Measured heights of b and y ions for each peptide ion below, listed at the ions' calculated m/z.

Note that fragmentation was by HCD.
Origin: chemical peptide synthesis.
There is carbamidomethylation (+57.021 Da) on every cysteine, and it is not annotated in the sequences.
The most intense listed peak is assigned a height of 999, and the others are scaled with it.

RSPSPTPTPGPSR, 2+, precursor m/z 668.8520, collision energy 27
175.119, 461 "y1" | 244.140, 424 "b2" | 428.225, 220 "b4" | 513.278, 300 "y5" | 626.326, 349 "b6" | 824.426, 999 "b8" | 909.479, 281 "y9" | 1093.564, 590 "y11" | 1162.585, 369 "b12" | 1180.596, 879 "y12"

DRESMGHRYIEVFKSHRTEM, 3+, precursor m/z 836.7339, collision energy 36
150.058, 137 "y1" | 272.135, 720 "b2" | 401.178, 163 "b3" | 407.169, 467 "b7++" | 485.220, 462 "b8++" | 488.210, 274 "b4" | 536.250, 419 "y4" | 619.250, 321 "b5" | 623.293, 191 "b10++" | 673.309, 424 "y5" |
676.272, 999 "b6" | 687.815, 408 "b11++" | 760.341, 780 "y6"

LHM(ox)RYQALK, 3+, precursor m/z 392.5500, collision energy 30
147.113, 999 "y1" | 251.150, 977 "b2" | 260.197, 190 "y2" | 277.647, 56 "b4++" | 331.234, 199 "y3" | 389.732, 82 "y6++" | 423.208, 592 "b6++" | 458.727, 836 "b7++" | 463.250, 373 "y7++" | 531.779, 547 "y8++"

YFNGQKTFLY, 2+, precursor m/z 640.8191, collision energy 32
182.081, 999 "y1" | 295.165, 295 "y2" | 311.139, 307 "b2" | 425.182, 84 "b3" | 482.203, 87 "b4" | 610.262, 69 "b5" | 671.376, 170 "y5" | 738.357, 64 "b6" | 839.405, 210 "b7" | 856.456, 106 "y7" |
970.499, 246 "y8" | 986.473, 237 "b8" | 1099.557, 75 "b9" | 1117.568, 58 "y9"

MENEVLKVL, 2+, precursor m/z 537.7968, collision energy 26
132.102, 342 "y1" | 231.170, 382 "y2" | 261.090, 832 "b2" | 359.265, 437 "y3" | 375.133, 180 "b3" | 407.755, 59 "y7++" | 422.715, 111 "b7++" | 472.250, 286 "b8++" | 472.349, 393 "y4" | 504.176, 261 "b4" |
571.418, 317 "y5" | 603.244, 311 "b5" | 700.460, 190 "y6" | 716.328, 425 "b6" | 814.503, 999 "y7" | 844.423, 308 "b7"

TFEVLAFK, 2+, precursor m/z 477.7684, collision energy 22
147.113, 61 "y1" | 249.123, 375 "b2" | 294.181, 49 "y2" | 365.218, 68 "y3" | 378.166, 102 "b3" | 427.245, 79 "y7++" | 577.371, 161 "y5" | 706.413, 999 "y6" | 853.482, 109 "y7"

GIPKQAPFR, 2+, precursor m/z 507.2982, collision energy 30
171.113, 28 "b2" | 175.119, 78 "y1" | 373.719, 79 "y6++" | 419.240, 57 "y3" | 422.245, 999 "y7++" | 478.787, 7 "y8++" | 490.277, 127 "y4" | 524.319, 6 "b5" | 618.336, 352 "y5" | 746.431, 80 "y6" |
843.484, 254 "y7"

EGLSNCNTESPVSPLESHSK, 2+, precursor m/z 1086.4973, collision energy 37
147.113, 100 "y1" | 187.071, 210 "b2" | 234.145, 193 "y2" | 371.204, 380 "y3" | 458.236, 699 "y4" | 501.230, 209 "b5" | 587.278, 250 "y5" | 797.415, 999 "y7" | 884.447, 622 "y8" | 1080.568, 799 "y10" |
1167.600, 342 "y11" | 1296.643, 159 "y12" | 1397.691, 126 "y13"